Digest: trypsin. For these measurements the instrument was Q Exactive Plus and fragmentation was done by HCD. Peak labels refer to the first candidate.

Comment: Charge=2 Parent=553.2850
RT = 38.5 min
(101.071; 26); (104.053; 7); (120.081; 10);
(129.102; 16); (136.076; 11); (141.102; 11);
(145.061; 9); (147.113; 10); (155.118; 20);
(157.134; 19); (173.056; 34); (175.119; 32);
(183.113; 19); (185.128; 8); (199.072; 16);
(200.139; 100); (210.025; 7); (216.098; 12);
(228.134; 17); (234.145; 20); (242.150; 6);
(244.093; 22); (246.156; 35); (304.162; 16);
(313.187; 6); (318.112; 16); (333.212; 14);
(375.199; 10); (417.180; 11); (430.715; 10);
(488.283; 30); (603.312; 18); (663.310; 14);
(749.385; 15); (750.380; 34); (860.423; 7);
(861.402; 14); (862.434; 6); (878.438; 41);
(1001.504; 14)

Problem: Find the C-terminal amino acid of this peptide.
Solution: R, arginine.

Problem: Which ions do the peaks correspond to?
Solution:
175.119 → y1
246.156 → y2
375.199 → y3
488.283 → y4
603.312 → y5
750.380 → y6
878.438 → y7
228.134 → b2
860.423 → b7
430.715 → y7-H2O++
200.139 → a2
242.150 → internal IQ
101.071 → immonium Q
120.081 → immonium F

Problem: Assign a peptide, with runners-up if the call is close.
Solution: NIQFDIEAR, 0.99

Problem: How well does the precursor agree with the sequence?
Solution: m/z calculated: 553.2855. Resulting error: -0.8 ppm.